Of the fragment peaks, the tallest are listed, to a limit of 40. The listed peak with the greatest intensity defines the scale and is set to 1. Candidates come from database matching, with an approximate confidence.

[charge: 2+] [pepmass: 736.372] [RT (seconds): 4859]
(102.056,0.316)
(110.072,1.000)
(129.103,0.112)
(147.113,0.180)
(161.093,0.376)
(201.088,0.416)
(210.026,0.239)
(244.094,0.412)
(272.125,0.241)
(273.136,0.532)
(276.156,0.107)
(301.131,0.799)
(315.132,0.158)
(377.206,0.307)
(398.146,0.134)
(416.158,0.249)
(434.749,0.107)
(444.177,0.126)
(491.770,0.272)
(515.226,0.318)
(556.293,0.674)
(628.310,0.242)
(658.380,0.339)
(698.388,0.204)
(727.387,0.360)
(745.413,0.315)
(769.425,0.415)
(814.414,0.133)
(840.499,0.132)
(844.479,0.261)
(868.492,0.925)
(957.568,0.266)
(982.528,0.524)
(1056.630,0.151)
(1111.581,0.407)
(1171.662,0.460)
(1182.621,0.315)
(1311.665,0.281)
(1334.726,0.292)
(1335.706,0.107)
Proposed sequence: VRLEAEAVNEAEAA (99%)
Modified residues: none | Explained intensity: 41%
Marked peaks: y2 +AA at 161.093 | b6 at 698.388 | b7 +A at 769.425 | b8 +V at 868.492 | b8++ at 434.749 | b9 +N at 982.528 | b9++ at 491.770 | b10 +E at 1111.581 | b10++ at 556.293 | b11 +A at 1182.621 | b12 +E at 1311.665 | y3-H2O at 272.125 | a8 at 840.499 | int NEA at 315.132 | int NEAE at 444.177 | E immonium at 102.056
Probably mixed in: HYDVIVSPAITEK, charge 2, m/z 736.40; its peaks: y1 at 147.113 | y2 at 276.156 | b2 at 301.131 | y3 at 377.206 | b3 at 416.158 | b4 at 515.226 | b5 at 628.310 | y6 at 658.380 | y7 at 745.413 | b7 at 814.414 | y8 at 844.479 | y9 at 957.568 | y10 at 1056.630 | y11 at 1171.662 | y12 at 1334.726

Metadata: Digestion of the proteins employed trypsin. The mass spectrometer was Q Exactive.